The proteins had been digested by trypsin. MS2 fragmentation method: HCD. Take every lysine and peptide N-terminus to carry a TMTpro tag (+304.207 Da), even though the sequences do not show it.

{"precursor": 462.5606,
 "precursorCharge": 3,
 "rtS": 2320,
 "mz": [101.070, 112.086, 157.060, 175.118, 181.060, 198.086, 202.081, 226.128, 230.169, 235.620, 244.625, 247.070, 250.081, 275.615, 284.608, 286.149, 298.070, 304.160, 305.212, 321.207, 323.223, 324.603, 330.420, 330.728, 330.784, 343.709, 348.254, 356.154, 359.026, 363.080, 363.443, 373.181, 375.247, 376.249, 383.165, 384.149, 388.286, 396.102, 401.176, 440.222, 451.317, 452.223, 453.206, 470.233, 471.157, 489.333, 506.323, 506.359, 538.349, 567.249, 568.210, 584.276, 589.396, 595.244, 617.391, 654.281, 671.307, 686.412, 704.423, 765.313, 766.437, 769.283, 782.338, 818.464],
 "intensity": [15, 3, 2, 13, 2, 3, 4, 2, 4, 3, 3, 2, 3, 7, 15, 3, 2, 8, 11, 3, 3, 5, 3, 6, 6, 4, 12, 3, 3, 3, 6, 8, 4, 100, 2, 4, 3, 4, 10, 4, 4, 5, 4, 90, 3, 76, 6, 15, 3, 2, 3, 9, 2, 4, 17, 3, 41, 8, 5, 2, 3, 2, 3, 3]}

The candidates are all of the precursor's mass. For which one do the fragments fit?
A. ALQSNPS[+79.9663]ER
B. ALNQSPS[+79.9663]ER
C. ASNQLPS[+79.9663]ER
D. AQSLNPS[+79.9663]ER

Best fit: A

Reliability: 99%
Fragment ions: immonium Q at 101.070; immonium R-NH3 at 112.086; y1 at 175.118; int(SN) at 202.081; y4-H3PO4²⁺ at 235.620; y4²⁺ at 284.608; y2-H2O at 286.149; y2 at 304.160; whole tag at 305.212; a1 at 348.254; y3-H3PO4 at 373.181; b1 at 376.249; y4-H3PO4 at 470.233; y3 at 471.157; b2 at 489.333; y4 at 568.210; y5-H3PO4 at 584.276; a3 at 589.396; b3 at 617.391; y6-H3PO4 at 671.307; b4-H2O at 686.412; b4 at 704.423; y6 at 769.283; b5 at 818.464